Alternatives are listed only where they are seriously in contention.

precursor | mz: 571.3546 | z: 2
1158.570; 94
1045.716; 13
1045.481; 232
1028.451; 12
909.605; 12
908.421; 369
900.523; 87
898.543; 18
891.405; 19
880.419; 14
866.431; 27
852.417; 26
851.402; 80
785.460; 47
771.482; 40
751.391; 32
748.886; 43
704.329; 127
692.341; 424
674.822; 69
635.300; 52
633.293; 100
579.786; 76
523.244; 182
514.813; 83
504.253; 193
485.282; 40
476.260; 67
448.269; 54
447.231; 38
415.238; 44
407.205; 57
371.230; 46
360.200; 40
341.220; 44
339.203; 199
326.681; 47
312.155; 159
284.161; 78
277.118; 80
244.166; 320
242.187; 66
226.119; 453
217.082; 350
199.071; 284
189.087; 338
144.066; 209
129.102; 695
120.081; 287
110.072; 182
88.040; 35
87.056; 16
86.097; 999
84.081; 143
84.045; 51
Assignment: IKELGMLIPK (very strong)
PTMs: none | Theoretical neutral mass: 1140.6941 Da | Mass error: +0.5 ppm | Backbone bonds with an ion: 5 of 9 | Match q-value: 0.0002 | Precursor neutral mass: 1140.695 Da
Identified fragments:
ion	m/z
immonium E-H2O	84.045
immonium K-NH3	84.081
immonium L/I	86.097
y1-H2O	129.102
b2	242.187
y2	244.166
b3	371.230
LGML internal	415.238
y9(2+)	514.813
y7	771.482
b7	785.460
b8	898.543
y8	900.523
Likely interfering peptide: DTLPQLHGFAEGSGQR, 3+, precursor 571.62. Ions: b2 217.082, y3 360.200, y4 447.231, y5 504.253, y6 633.293, y7 704.329, y8 851.402, y9 908.421, y10 1045.481, y11 1158.570

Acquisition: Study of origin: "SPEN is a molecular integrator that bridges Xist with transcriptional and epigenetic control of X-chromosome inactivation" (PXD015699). The biological source of the sample is Mus musculus. Sample details: material: nuclear extract; extract: GFP-trap immunoprecipitate. Protein digestion was performed with trypsin. Tandem mass spectra were obtained on Q Exactive HF-X by means of HCD fragmentation.